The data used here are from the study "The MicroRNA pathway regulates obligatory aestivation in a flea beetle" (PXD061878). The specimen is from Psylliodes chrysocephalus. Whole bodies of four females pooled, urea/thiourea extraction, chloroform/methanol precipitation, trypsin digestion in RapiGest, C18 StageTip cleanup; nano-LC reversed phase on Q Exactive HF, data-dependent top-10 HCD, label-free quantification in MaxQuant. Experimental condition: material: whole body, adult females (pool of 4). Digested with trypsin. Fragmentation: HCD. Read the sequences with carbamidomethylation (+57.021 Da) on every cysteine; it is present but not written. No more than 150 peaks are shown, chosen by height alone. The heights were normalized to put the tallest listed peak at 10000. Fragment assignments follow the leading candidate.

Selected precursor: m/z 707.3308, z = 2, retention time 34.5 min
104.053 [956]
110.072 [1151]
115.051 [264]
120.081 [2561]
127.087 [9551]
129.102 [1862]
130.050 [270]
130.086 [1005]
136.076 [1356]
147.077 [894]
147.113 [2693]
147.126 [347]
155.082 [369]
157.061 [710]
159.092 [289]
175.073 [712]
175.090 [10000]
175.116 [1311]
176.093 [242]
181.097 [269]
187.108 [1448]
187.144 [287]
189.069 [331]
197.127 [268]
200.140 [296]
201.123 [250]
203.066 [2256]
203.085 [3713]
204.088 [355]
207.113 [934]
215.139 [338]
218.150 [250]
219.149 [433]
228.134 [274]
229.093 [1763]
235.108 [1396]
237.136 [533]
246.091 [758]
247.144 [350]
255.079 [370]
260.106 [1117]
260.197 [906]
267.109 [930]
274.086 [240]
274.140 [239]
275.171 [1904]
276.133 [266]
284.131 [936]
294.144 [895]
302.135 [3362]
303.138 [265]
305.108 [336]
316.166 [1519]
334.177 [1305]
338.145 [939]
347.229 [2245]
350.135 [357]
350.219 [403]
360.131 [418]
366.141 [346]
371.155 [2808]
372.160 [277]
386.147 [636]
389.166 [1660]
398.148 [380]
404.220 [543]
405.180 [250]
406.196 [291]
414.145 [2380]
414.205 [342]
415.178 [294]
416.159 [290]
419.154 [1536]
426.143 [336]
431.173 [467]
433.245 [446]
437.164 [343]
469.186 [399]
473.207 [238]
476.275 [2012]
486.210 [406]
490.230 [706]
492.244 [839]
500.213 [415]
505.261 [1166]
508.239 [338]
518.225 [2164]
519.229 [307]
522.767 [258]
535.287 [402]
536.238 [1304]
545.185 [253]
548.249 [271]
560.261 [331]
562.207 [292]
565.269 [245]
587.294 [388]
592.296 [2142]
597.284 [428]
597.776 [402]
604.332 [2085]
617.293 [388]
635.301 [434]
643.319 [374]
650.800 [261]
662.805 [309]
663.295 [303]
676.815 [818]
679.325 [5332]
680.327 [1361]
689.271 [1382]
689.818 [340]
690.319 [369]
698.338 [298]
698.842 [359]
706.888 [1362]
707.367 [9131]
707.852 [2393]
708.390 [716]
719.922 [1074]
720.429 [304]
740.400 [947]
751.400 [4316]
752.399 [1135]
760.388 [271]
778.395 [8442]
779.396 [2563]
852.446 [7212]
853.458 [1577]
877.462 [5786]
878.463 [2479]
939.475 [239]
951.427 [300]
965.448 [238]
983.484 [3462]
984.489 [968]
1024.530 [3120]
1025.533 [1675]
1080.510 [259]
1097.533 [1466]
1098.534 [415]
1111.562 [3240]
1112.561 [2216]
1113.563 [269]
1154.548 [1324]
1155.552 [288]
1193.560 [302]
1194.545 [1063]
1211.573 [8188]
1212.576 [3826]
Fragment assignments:
  147.113 y_1 +K
  260.197 y_2 +L
  347.229 y_3 +S
  476.275 y_4 +E
  604.332 y_5 +Q
  751.400 y_6 +F
  852.446 y_7 +T
  983.484 y_8 +M
  492.244 y_8^2+
  1097.533 y_9 +N
  1154.548 y_10 +G
  1211.573 y_11 +G
  203.085 b_2 +AM
  260.106 b_3 +G
  431.173 b_5 +GN
  562.207 b_6 +M
  129.102 y_1-H2O
  130.086 y_1-NH3
  587.294 y_5-NH3
  1080.510 y_9-NH3
  1193.560 y_11-H2O
  1194.545 y_11-NH3
  597.284 y_11-H2O^2+
  597.776 y_11-NH3^2+
  662.805 y_12-H2O^2+
  663.295 y_12-NH3^2+
  414.145 b_5-NH3
  545.185 b_6-NH3
  175.090 a_2
  229.093 internal GGN
  246.091 internal MGG
  360.131 internal MGGN
  405.180 internal FQE
  104.053 Imm-M
  120.081 Imm-F
  176.093 a_2 13C
  204.088 b_2 13C
  752.399 y_6 13C
  984.489 y_8 13C
  1098.534 y_9 13C
  1155.552 y_10 13C
  1212.576 y_11 13C
Interpretation: AMGGNMTFQESLK [near certain, 99%]
Modified residues: none
Theoretical neutral mass: 1412.6428 Da
Share of listed intensity explained: 38%
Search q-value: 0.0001
Species: Psylliodes chrysocephalus
Precursor neutral mass: 1412.647 Da